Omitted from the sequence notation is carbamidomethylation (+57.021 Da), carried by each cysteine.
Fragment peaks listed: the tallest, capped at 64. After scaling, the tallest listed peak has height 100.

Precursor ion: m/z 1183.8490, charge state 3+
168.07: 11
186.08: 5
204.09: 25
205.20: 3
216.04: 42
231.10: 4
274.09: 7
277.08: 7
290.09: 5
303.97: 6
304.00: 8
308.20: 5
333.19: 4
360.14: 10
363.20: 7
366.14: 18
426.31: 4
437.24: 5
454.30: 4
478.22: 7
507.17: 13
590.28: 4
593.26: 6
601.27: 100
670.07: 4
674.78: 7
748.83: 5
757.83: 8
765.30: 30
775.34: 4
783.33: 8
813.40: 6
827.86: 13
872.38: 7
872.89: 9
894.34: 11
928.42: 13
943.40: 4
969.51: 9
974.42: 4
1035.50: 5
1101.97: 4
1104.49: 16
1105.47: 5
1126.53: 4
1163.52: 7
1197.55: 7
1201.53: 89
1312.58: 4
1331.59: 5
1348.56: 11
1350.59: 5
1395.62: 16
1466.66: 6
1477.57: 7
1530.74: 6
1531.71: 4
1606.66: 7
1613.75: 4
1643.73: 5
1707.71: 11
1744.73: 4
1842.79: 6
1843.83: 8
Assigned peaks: [(601.27, "y11^2"), (1201.53, "y11"), (765.30, "y7"), (1104.49, "y10"), (507.17, "TEEM[Oxidation] internal"), (928.42, "b9"), (1348.56, "y12"), (1707.71, "y15"), (894.34, "y8"), (360.14, "TEE internal"), (478.22, "y4"), (363.20, "y3"), (277.08, "EM[Oxidation] internal"), (674.78, "y12^2"), (1197.55, "b12"), (1606.66, "y14"), (593.26, "y5"), (813.40, "b8"), (1842.79, "b19"), (437.24, "PPLE internal"), (308.20, "PPL internal"), (1126.53, "b11"), (1312.58, "b13"), (426.31, "a5"), (231.10, "TE internal"), (454.30, "b5")]
Candidates:
#1 LGLGIDEDDPTADDSSAAVTEEM[Oxidation]PPLEGDDDTSR - very likely, 90%
Modifications: oxidation on M23
Formula: C143H225N37O66S
Theoretical neutral mass: 3548.5108 Da
Bond coverage: 16 of 33
From protein: Heat shock protein HSP 90-alpha (HSP90AA1, Q76LV2)
Species: Bos taurus
Measured neutral mass: 3548.525 Da

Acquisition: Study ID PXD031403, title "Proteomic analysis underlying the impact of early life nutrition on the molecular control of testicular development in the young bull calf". The sample originates from Bos taurus. Holstein bull calves were fed a high or moderate plane of nutrition for the first 12 weeks of life. Testes parenchyma proteomes were compared to see how early life nutrition affects testicular development. Proteins were proteolysed with trypsin. Setup: Q Exactive, HCD.